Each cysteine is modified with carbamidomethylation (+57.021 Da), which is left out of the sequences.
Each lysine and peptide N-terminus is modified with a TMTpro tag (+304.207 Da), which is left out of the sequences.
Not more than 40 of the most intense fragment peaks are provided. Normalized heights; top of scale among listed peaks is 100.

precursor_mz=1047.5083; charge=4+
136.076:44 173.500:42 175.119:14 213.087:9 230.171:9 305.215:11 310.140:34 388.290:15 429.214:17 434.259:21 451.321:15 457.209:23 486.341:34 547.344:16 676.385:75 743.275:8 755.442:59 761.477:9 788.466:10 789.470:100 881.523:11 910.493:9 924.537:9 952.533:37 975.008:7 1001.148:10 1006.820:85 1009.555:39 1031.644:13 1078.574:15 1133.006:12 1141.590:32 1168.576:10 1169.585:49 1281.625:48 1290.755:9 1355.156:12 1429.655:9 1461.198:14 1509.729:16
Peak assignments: y1 = 175.12; y4 = 486.34; y7 = 755.44; y14^2 = 910.49; y15^2 = 975.01; y18^2 = 1168.58; y20^2 = 1281.63; y21^2 = 1355.16; y23^2 = 1461.20; y24^2 = 1509.73; y24^3 = 1006.82; b1 = 434.26; b2 = 547.34; b3 = 676.39; b4 = 789.47; b5 = 952.53; b6 = 1009.56; b7 = 1169.59; a4 = 761.48; a5 = 924.54; a7 = 1141.59; PD internal = 213.09; PPD internal = 310.14; PPDF internal = 457.21; PEEEEE internal = 743.28; imm Y = 136.08; cleaved tag = 305.22
Likeliest peptide: EIELYGCPPDFPEEEEEEEESSAKPGDIVVR
ID confidence: secure
Formula: C170[13C]14H282N38[15N]4O66S | Matched intensity: 81% | Backbone bonds with an ion: 16 of 30 | Protein match: Leucine--tRNA ligase, cytoplasmic (Lars1, Q8BMJ2) | Location: 109-139 | Order taken from the database: P9-D10, P12-E13, E18-K24, P25-D27, I28-V30

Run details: The sample originates from Mus musculus. The protein sample was treated with trypsin for digestion. Instrument and fragmentation method: Orbitrap Fusion, HCD.